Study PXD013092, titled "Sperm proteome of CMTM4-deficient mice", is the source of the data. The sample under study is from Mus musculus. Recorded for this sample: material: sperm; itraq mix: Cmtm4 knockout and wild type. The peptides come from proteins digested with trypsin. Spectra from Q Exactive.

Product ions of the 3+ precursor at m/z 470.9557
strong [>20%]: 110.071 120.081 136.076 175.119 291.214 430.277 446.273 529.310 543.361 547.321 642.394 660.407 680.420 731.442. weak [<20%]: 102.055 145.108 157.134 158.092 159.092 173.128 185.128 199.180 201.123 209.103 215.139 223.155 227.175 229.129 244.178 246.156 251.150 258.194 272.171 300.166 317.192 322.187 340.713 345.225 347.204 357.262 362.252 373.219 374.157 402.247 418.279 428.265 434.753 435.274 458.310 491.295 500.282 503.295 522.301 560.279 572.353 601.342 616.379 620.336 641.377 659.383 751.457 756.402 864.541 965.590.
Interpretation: [+144.1021]-TTVTLAHLLAAR (near certain, 99%)
Mods: an iTRAQ 4-plex tag on the N-terminus | Calculated monoisotopic mass: 1409.8476 Da | Precursor mass error: -1.7 ppm | Matched intensity: 75% | Cleavages seen: 10 of 11 | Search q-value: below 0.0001 | Protein: Protein FAM98B (Fam98b, Q80VD1) | Organism: Mus musculus | Precursor neutral mass: 1409.845 Da | Stretches of unproven order: none
Fragment annotation: 175.119 = y1, 317.192 = y3, 430.277 = y4, 543.361 = y5, 680.420 = y6, 340.713 = y6^2+, 751.457 = y7, 864.541 = y8, 965.590 = y9, 246.156 = b1, 347.204 = b2, 446.273 = b3, 547.321 = b4, 660.407 = b5, 731.442 = b6, 434.753 = b7^2+, 491.295 = b8^2+, 158.092 = y1-NH3, 229.129 = y2-NH3, 300.166 = y3-NH3, 428.265 = b3-H2O, 529.310 = b4-H2O, 642.394 = b5-H2O, 418.279 = a3, 157.134 = internal LA-CO, 173.128 = internal TV-CO, 185.128 = internal LA, 199.180 = internal LL-CO, 201.123 = internal TV, 209.103 = internal AH, 215.139 = internal TL, 223.155 = internal HL-CO, 227.175 = internal LL, 251.150 = internal HL, 322.187 = internal LAH, 435.274 = internal LAHL, 110.071 = imm. H, 145.108 = tag ion